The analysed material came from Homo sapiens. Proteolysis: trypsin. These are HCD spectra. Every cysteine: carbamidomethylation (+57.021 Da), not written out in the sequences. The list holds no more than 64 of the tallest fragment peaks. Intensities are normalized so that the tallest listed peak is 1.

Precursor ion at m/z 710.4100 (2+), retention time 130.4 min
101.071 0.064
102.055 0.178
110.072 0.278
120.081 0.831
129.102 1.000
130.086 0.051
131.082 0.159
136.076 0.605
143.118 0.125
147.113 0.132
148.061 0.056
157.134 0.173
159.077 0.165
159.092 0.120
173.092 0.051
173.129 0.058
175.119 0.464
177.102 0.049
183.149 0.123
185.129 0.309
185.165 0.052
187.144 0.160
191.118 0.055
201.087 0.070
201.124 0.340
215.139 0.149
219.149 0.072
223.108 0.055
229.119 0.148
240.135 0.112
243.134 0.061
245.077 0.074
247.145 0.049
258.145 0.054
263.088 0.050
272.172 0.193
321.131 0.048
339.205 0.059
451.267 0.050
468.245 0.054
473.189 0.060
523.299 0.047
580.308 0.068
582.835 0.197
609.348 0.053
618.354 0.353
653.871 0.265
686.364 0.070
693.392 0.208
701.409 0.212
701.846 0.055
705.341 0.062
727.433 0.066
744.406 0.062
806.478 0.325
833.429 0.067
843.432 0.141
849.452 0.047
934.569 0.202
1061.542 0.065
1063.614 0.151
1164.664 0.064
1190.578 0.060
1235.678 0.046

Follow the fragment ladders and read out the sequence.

The neutral mass calculated from the precursor m/z 710.4100 and charge 2+ is 1418.805 Da.

With water plus a proton (19.018) as the starting point, the y ladder from the C-terminus reads:
y1 175.119: +156.101 = R
y3 451.267: +276.148 = a gap consistent with L/I + Y
y4 580.308: +129.041 = E
y5 693.392: +113.084 = L/I
y6 806.478: +113.086 = L/I
y7 934.569: +128.091 = K
y8 1063.614: +129.045 = E
y9 1164.664: +101.050 = T
From the last y ion up to MH+: 255.15 = an unassigned stretch

For the b series, read from the N-terminus and start from a proton (1.007):
b2 185.129: +184.122 = a gap consistent with A + L/I
b 727.433: +542.304 = an unassigned stretch

From b 185.129, y 1164.664 and the neutral mass: 71.03 = A

From these steps alone: <184.122>ATEKLLE<276.148>R. Leu and Ile weigh the same, so both are written L.

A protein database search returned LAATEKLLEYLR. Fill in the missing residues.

184.122 = LA (calculated 184.121)
276.148 = YL (calculated 276.147)
Calculated mass 1418.813 Da; observed 1418.805 Da.

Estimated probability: 90%
Peak identities: Imm-E (102.055); Imm-Y (136.076); a2 (157.134); int(AT) (173.092); y1 (175.119); b2 (185.129); int(LE-CO) (215.139); int(EK-H2O) (240.135); int(LE) (243.134); int(EK) (258.145); b4-H2O (339.205); y3 (451.267); b5-H2O (468.245); y8-H2O++ (523.299); y4 (580.308); y9++ (582.835); y10-H2O++ (609.348); y10++ (618.354); y11++ (653.871); y5 (693.392); precursor-H2O++ (701.409); b7 (727.433); y6 (806.478); y7 (934.569); y8 (1063.614); y9 (1164.664)